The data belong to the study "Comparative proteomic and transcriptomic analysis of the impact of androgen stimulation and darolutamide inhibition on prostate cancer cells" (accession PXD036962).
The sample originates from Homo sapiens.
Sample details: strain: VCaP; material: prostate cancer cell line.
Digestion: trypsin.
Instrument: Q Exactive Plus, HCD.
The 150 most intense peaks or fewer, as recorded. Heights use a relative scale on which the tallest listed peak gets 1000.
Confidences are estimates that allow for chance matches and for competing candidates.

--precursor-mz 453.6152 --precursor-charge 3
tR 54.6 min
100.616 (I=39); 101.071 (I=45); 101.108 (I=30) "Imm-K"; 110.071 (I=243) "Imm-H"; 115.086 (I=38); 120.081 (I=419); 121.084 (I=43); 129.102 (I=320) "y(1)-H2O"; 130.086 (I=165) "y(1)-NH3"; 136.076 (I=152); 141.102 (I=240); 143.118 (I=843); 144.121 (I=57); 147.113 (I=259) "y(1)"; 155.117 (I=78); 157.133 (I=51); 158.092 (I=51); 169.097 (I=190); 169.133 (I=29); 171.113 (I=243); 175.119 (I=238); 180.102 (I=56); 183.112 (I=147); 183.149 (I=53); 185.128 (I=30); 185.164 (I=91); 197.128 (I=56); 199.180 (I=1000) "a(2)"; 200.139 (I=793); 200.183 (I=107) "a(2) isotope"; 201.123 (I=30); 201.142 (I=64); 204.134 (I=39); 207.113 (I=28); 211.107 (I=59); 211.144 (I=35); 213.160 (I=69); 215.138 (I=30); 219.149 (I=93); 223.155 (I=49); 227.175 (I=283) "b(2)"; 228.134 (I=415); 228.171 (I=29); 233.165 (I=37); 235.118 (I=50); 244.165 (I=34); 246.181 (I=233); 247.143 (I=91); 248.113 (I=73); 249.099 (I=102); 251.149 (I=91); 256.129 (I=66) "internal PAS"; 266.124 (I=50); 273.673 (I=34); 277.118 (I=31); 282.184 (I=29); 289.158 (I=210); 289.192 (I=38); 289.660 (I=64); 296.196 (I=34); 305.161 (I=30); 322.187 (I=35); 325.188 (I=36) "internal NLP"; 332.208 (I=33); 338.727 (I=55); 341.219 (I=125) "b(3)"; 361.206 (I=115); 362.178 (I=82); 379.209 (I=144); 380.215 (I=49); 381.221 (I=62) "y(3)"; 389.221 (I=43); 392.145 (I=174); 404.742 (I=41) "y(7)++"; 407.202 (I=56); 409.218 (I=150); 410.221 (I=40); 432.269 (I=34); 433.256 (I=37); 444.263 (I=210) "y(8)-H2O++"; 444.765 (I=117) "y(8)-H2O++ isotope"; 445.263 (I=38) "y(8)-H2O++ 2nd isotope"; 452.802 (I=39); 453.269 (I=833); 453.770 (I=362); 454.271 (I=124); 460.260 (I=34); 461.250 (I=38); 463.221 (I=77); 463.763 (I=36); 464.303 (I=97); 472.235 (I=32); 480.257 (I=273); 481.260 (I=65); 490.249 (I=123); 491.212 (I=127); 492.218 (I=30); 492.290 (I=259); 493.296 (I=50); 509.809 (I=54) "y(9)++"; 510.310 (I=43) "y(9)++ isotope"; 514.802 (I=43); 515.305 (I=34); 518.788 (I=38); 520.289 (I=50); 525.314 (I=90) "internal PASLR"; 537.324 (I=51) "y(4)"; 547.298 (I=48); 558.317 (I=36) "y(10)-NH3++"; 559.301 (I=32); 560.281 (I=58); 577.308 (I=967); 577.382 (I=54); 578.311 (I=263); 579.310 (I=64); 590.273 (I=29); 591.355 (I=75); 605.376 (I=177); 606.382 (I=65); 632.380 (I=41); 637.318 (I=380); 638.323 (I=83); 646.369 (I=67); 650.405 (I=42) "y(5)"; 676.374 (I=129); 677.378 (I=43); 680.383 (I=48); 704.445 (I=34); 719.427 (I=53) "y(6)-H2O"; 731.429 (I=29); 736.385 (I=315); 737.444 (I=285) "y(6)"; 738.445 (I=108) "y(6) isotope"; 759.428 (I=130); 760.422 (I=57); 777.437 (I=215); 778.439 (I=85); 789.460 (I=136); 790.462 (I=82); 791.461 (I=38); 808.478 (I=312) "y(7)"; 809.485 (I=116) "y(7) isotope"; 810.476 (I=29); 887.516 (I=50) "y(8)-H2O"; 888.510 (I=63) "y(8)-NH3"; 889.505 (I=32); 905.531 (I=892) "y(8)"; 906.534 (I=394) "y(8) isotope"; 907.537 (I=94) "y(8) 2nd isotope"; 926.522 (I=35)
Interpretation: LLNLPASLRPHK
Confidence: confident
Modifications: none | Calculated monoisotopic mass: 1357.8194 Da | Precursor mass error: +3.2 ppm | Cleavages seen: 9 of 11 | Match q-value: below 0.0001 | From protein: Trafficking protein particle complex subunit 9 (TRAPPC9, Q96Q05) | Residues: 545-556 | Protein's organism: Homo sapiens | Observed mass: 1357.824 Da